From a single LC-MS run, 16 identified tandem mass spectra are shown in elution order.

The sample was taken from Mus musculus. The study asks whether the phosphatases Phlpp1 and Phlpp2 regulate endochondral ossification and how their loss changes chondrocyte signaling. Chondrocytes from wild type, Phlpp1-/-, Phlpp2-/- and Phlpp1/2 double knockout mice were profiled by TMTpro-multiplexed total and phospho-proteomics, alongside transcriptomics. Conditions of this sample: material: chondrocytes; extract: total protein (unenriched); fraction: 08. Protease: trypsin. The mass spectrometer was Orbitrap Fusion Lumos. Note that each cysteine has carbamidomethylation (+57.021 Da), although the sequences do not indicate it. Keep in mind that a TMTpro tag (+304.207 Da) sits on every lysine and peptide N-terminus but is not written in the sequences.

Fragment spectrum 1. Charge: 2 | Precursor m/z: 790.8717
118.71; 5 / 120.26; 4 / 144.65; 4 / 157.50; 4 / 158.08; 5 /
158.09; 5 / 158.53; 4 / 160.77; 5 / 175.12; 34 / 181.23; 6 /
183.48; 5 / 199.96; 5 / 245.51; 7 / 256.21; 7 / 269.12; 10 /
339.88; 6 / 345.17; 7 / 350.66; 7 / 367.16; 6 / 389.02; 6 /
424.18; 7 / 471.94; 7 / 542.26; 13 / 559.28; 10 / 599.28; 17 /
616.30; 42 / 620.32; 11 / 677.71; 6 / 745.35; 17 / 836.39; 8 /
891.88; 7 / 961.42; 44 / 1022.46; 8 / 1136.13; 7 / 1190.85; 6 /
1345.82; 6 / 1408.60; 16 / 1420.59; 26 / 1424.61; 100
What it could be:
- AEDSEEGPGTER (90%)
Interpreted peaks:
y9	961.42
y6	616.30
y1	175.12
y6-NH3	599.28
y7	745.35
y5-NH3	542.26
b3	620.32
y5	559.28
b5	836.39
b7	1022.46
y1-NH3	158.09

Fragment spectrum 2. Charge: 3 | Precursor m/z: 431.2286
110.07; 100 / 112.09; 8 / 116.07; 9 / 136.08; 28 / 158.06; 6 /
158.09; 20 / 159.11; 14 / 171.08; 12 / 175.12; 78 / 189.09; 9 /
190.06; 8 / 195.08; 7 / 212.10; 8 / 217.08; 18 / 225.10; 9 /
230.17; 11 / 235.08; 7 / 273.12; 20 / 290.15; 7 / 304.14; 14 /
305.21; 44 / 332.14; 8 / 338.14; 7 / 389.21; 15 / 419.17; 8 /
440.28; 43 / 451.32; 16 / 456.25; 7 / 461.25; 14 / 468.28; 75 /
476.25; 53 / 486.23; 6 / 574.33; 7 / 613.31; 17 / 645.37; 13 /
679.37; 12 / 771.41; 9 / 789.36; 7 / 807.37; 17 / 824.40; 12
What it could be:
- YPNHSVDR (99%)
Interpreted peaks:
Imm-H	110.07
y1	175.12
b1	468.28
y4	476.25
whole tag	305.21
a1	440.28
Imm-Y	136.08
y2-NH3	273.12
y1-NH3	158.09
y7-NH3	807.37
y5	613.31
y3	389.21
y7	824.40
b3	679.37
int(HS)	225.10
int(PN)	212.10
Imm-R-NH3	112.09
y2	290.15

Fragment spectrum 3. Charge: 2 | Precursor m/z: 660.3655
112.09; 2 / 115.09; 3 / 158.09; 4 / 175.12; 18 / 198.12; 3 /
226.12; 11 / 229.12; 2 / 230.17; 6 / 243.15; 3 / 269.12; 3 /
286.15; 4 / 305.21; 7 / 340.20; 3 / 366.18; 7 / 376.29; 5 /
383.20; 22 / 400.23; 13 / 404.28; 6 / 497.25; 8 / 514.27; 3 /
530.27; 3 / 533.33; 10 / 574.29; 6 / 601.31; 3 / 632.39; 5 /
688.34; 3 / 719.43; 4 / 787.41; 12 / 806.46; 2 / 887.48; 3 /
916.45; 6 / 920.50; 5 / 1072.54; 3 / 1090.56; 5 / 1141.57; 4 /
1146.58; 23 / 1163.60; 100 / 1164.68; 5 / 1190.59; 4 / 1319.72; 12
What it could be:
- VEVSSNPQR (99%)
Interpreted peaks:
y3-NH3	383.20
y1	175.12
y3	400.23
prec	1319.72
y7	787.41
b2	533.33
y4-NH3	497.25
whole tag	305.21
b1	404.28
y8	916.45
a1	376.29
b3	632.39
b6	920.50
y1-NH3	158.09
y2-NH3	286.15
b4	719.43
y5	601.31
y4	514.27
y6	688.34
Imm-R-NH3	112.09
b5	806.46

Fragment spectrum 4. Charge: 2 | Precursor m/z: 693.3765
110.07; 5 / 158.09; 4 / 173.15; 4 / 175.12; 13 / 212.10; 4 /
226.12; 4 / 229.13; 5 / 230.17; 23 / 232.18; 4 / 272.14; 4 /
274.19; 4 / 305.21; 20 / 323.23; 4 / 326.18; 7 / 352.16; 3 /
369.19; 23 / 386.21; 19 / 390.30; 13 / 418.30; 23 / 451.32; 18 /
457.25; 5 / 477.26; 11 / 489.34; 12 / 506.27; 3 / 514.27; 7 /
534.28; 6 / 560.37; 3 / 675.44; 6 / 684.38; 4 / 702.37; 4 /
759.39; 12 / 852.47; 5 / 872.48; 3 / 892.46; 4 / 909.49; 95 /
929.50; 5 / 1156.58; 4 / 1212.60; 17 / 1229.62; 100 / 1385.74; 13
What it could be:
- GDGPAGLGAPGGR (99%)
Interpreted peaks:
y11	909.49
y4-NH3	369.19
whole tag	305.21
y4	386.21
y1	175.12
prec	1385.74
b6	759.39
b2	477.26
y6	514.27
b3	534.28
y10	852.47
y5	457.25
b8	929.50
y8	684.38
y1-NH3	158.09
int(PGG)	212.10
y11-NH3	892.46
y3-NH3	272.14
int(GPA)	226.12
b5	702.37
b7	872.48

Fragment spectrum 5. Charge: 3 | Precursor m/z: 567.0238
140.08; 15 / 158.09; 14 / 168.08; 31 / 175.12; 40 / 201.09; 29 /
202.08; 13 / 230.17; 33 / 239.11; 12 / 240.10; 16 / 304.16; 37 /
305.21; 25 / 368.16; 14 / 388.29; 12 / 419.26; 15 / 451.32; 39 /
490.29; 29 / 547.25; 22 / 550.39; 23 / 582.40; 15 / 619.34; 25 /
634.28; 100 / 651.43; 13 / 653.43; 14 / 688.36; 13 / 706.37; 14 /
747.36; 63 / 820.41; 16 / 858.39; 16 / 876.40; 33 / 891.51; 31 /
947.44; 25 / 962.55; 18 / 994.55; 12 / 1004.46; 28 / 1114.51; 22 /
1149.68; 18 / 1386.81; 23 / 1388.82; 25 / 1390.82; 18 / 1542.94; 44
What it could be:
- KAPEDVK (90%)
Interpreted peaks:
y1	451.32
y5	891.51
whole tag	305.21
y2	550.39
y6	962.55
b5	1149.68

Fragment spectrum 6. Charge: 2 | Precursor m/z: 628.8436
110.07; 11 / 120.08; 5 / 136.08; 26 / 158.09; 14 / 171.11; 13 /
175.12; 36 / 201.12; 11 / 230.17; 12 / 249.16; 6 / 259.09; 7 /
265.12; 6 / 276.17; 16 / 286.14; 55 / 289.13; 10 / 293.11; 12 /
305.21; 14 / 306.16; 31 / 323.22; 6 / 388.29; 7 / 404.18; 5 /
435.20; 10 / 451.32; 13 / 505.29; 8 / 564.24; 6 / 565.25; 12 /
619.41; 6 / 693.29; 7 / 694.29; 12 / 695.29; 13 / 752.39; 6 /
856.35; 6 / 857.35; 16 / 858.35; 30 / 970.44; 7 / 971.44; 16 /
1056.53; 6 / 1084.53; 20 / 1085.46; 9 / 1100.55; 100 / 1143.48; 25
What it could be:
- AEFTVETR (90%)
Interpreted peaks:
y1	175.12
y2	276.17
whole tag	305.21
y1-NH3	158.09
b2	505.29
y6	752.39
Imm-F	120.08

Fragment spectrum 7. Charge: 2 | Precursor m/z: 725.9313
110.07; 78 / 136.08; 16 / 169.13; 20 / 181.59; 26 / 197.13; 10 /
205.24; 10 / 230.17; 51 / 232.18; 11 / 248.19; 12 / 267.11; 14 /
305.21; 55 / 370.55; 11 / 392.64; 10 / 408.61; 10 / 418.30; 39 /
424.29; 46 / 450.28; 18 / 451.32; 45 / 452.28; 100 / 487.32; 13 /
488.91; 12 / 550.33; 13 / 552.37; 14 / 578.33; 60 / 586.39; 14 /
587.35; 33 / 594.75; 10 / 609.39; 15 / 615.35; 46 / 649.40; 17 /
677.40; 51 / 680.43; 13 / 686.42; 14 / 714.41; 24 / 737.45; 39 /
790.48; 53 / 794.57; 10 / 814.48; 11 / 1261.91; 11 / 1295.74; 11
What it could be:
- FYVGAGTK (99%)
Interpreted peaks:
b1	452.28
whole tag	305.21
b2	615.35
a1	424.29
y1	451.32
y5	737.45
a2	587.35
b3	714.41
Imm-Y	136.08
y3	609.39
y2	552.37
a3	686.42
y4	680.43

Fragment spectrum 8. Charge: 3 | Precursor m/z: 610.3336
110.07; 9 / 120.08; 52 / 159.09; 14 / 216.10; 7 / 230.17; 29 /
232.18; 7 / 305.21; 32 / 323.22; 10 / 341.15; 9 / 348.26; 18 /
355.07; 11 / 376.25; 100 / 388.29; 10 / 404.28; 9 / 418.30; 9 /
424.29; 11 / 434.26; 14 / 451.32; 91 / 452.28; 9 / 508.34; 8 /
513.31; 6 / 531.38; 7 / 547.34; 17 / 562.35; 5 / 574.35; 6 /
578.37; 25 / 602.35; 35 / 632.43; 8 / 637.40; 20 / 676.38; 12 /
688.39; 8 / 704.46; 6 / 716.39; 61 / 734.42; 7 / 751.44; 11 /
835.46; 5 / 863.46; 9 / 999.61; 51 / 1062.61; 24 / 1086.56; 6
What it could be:
- APENFSQNWK (99%)
Interpreted peaks:
b1	376.25
y1	451.32
b4	716.39
Imm-F	120.08
b3	602.35
whole tag	305.21
y2	637.40
a1	348.26
Imm-W	159.09
y3	751.44
int(PEN)	341.15
b5	863.46
a4	688.39
y3-NH3	734.42
int(SQ)	216.10
a3	574.35
a5	835.46

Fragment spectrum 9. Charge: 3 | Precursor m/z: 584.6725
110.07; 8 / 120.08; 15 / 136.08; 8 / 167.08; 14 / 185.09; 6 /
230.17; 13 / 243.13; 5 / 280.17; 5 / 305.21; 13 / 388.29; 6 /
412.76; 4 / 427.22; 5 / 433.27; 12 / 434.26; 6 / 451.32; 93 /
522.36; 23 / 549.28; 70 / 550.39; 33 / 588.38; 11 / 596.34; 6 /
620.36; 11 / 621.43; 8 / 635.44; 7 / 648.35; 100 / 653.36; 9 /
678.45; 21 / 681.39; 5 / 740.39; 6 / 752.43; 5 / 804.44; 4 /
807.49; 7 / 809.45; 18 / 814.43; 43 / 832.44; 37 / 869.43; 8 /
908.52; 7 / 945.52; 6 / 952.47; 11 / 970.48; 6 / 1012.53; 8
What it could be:
- EDVPSLEGAVK (99%)
Interpreted peaks:
b3	648.35
y1	451.32
b2	549.28
b5-H2O	814.43
b5	832.44
y2	550.39
y4	678.45
int(PS-H2O)	167.08
whole tag	305.21
a3	620.36
y3	621.43
y5	807.49
b6	945.52
int(PS)	185.09
b1	434.26
int(PSLE)	427.22
int(LE)	243.13
a5	804.44

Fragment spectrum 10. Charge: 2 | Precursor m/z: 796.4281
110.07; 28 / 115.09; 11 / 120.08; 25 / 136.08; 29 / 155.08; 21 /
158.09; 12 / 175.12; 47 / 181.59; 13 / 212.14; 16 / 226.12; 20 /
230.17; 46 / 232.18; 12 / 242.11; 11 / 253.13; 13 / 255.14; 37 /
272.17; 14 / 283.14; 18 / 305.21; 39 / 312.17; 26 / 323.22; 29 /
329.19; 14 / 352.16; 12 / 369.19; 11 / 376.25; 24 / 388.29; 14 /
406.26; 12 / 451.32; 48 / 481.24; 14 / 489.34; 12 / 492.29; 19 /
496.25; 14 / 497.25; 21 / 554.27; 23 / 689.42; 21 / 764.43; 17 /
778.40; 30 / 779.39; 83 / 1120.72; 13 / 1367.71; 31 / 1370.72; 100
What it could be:
- ALAEYM[+15.9949]TVFAR (99%)
Interpreted peaks:
y1	175.12
whole tag	305.21
Imm-Y	136.08
Imm-F	120.08
b1	376.25
b4	689.42
y4	492.29
prec-CH4SO^2	764.43
y1-NH3	158.09
b2	489.34

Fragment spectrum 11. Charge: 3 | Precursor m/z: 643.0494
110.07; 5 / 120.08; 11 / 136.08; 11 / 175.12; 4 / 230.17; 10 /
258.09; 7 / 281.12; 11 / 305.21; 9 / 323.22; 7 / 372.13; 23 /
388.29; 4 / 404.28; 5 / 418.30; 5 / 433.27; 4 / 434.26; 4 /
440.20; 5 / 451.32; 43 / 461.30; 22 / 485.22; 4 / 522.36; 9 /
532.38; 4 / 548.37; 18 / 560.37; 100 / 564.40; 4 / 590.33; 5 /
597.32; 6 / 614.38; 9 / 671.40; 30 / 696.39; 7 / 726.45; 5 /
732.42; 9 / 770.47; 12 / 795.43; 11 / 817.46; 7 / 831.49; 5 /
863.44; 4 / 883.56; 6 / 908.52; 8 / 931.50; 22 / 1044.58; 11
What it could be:
- GVVPCNILVGYK (99%)
Interpreted peaks:
b3	560.37
y1	451.32
y3	671.40
int(PCN)	372.13
b6	931.50
b2	461.30
y4	770.47
b7	1044.58
Imm-Y	136.08
y2	614.38
whole tag	305.21
int(PC)	258.09
b5	817.46
y5	883.56
a3	532.38
int(PCNI)	485.22

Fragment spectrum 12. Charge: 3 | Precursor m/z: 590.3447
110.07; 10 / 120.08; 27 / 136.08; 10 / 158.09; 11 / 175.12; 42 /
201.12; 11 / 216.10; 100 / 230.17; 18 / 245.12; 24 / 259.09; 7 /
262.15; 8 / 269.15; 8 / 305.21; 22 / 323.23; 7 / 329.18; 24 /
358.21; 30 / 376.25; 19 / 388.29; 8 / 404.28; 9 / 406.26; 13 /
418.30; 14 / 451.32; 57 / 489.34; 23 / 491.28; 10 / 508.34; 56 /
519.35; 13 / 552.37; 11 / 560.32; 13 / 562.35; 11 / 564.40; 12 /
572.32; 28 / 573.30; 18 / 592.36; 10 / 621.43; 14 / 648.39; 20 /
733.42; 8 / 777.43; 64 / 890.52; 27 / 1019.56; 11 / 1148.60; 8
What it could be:
- TLEELEELGK (99%)
Interpreted peaks:
b4	777.43
y1	451.32
y2	508.34
b5	890.52
whole tag	305.21
b3	648.39
y3	621.43
b2	519.35
b1	406.26
b6	1019.56
b7	1148.60

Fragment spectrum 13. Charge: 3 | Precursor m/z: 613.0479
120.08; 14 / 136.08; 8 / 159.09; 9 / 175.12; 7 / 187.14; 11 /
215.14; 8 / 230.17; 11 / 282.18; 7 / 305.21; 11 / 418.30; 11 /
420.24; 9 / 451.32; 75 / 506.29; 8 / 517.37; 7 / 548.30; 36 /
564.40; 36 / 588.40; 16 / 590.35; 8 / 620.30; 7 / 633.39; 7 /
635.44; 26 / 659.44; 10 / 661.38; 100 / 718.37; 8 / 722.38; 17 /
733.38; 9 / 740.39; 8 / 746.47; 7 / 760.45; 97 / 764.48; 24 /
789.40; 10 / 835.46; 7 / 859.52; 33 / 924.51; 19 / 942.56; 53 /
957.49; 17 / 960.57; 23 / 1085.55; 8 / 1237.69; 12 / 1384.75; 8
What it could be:
- DQLVVTIEALK (99%)
Interpreted peaks:
b3	661.38
b4	760.45
y1	451.32
b6-H2O	942.56
b2	548.30
y2	564.40
b5	859.52
y3	635.44
y4	764.48
b6	960.57
int(TI-CO)	187.14
whole tag	305.21
b1	420.24
int(TI)	215.14
a3	633.39
y4-H2O	746.47

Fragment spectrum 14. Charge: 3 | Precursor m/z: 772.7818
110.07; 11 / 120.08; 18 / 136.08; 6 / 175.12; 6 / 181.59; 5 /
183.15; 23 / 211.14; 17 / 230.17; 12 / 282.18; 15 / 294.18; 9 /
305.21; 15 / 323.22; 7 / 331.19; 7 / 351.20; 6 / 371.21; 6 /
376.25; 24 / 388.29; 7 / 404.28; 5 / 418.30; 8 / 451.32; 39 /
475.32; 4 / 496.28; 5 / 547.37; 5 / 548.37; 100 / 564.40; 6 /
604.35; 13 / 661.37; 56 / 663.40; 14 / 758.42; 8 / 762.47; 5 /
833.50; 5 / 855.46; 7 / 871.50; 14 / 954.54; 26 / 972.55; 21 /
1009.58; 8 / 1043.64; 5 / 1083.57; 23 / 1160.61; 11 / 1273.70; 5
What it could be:
- APMGPLTMGLPLAVDPK (99%)
Interpreted peaks:
y2	548.37
b4	661.37
y1	451.32
b7-H2O	954.54
b1	376.25
int(PL-CO)	183.15
b7	972.55
int(PL)	211.14
int(PLA)	282.18
whole tag	305.21
y3	663.40
b6	871.50
b3	604.35
b9	1160.61
b5	758.42
y7	1043.64
y4	762.47
y5	833.50
b10	1273.70
int(PLAVD)	496.28

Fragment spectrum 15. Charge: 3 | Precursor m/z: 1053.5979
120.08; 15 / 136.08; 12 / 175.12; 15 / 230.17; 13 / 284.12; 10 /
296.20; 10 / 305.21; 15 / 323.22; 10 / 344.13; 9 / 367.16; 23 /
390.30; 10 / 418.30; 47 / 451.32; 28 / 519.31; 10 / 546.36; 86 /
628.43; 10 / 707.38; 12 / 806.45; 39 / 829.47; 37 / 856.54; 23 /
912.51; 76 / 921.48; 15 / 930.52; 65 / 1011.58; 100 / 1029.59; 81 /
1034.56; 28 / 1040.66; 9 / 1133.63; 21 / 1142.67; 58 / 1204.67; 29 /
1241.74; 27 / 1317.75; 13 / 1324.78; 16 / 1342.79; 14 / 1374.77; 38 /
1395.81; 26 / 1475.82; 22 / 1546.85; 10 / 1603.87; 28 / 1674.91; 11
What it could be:
- IQPGETVLVTAAAGATGLAVIDVATNVFR (99%)
Interpreted peaks:
b7-H2O	1011.58
b2	546.36
b7	1029.59
b6-H2O	912.51
b6	930.52
b8	1142.67
b1	418.30
y7	806.45
y13	1374.77
b5	829.47
y11	1204.67
y16	1603.87
y9	1034.56
b9	1241.74
b11-H2O	1395.81
y14	1475.82
y10	1133.63
b10-H2O	1324.78
Imm-F	120.08
y8	921.48
y1	175.12
whole tag	305.21
b10	1342.79
y12	1317.75
y6	707.38
y17	1674.91
int(PGE)	284.12
a1	390.30
y15	1546.85

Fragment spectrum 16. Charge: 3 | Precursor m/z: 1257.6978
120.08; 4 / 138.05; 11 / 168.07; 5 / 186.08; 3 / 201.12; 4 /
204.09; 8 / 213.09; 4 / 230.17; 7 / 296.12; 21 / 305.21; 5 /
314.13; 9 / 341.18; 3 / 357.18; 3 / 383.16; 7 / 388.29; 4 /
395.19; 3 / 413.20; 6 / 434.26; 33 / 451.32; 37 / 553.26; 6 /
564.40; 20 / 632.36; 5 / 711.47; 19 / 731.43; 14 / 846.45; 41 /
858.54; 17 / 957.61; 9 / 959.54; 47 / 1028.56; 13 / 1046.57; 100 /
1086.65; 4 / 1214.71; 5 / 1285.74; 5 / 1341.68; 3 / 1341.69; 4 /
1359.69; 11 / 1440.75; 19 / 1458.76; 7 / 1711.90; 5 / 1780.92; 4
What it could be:
- EPTVDISPDTVGTLSLIMLAQAQEVFFLK (99%)
Interpreted peaks:
b7	1046.57
b6	959.54
b5	846.45
y1	451.32
b1	434.26
int(PDT-H2O)	296.12
y2	564.40
b11-H2O	1440.75
y3	711.47
y4	858.54
b4	731.43
b7-H2O	1028.56
b10	1359.69
y5	957.61
int(PDT)	314.13
b11	1458.76
int(PTVD)	413.20
y8	1285.74
y7	1214.71
whole tag	305.21
b14-H2O	1711.90
b3	632.36
b10-H2O	1341.69
y6	1086.65
Imm-F	120.08
int(PD)	213.09
int(TV)	201.12
int(QEV)	357.18